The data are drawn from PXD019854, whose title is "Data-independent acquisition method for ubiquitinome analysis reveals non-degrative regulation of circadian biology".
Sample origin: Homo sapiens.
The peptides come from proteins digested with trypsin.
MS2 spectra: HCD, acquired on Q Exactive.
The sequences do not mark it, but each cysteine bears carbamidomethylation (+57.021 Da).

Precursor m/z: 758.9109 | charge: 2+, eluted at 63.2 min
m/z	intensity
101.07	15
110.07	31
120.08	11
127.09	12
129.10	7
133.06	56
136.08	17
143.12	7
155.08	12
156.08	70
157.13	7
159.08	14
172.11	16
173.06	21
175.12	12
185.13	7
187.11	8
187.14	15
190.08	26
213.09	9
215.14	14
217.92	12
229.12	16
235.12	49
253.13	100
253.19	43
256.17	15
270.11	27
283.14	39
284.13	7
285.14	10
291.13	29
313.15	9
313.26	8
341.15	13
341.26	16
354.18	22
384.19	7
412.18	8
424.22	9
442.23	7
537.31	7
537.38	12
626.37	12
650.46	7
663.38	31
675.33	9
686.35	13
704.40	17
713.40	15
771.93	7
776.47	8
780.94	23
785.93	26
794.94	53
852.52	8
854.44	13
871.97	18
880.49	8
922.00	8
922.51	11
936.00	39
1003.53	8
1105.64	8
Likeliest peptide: GPDAASK[+114.0429]LPLVTPH (prob. 99%)
Chemical formula: C67H109N19O21 | Cleavages seen: 9 of 13 | Neutral mass: 1515.807 Da | Termini: one end was not made by the enzyme | Order taken from the database: G1-P2, S6-K7, P9-V11
Annotation: 156.08 (y1); 253.13 (y2); 354.18 (y3); 663.38 (y6); 776.47 (y7); 1105.64 (y9); 155.08 (b2); 270.11 (b3); 341.15 (b4); 412.18 (b5); 854.44 (b8); 235.12 (y2-H2O); 127.09 (a2); 313.15 (a4); 384.19 (a5); 284.13 (int PDA); 110.07 (immonium H)